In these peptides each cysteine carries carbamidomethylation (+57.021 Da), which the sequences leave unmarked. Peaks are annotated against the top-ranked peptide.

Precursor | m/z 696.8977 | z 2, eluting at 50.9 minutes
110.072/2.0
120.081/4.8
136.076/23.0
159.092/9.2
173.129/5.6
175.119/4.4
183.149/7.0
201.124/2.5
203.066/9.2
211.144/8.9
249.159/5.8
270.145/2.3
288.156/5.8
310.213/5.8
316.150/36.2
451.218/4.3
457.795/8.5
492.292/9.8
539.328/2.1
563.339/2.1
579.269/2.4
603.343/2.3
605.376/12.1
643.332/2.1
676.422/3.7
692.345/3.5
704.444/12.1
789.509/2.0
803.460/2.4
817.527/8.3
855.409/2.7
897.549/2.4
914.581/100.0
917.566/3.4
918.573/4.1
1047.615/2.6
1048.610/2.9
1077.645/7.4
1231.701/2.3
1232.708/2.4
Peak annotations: 175.119 = y1 +R, 492.292 = y4 +GFL, 605.376 = y5 +L, 704.444 = y6 +V, 817.527 = y7 +L, 914.581 = y8 +P, 457.795 = y8^2+, 1077.645 = y9 +Y, 539.328 = y9^2+, 203.066 = b2 +SD, 316.150 = b3 +L, 897.549 = y8-NH3, 288.156 = a3, 183.149 = int. PL-CO, 211.144 = int. PL, 310.213 = int. PLV, 120.081 = imm(F), 136.076 = imm(Y)
Best hit: SDLYPLVLGFLR
Confidence: 99%
Elemental formula: C67H105N15O17
Calculated mass: 1391.7813 Da
Mass error: -0.3 ppm
Taxon: Homo sapiens

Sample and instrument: Derived from Homo sapiens. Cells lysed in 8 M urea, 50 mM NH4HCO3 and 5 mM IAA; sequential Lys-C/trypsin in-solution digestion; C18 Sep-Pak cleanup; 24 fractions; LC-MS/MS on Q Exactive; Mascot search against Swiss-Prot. For these spectra the fragmentation method was HCD.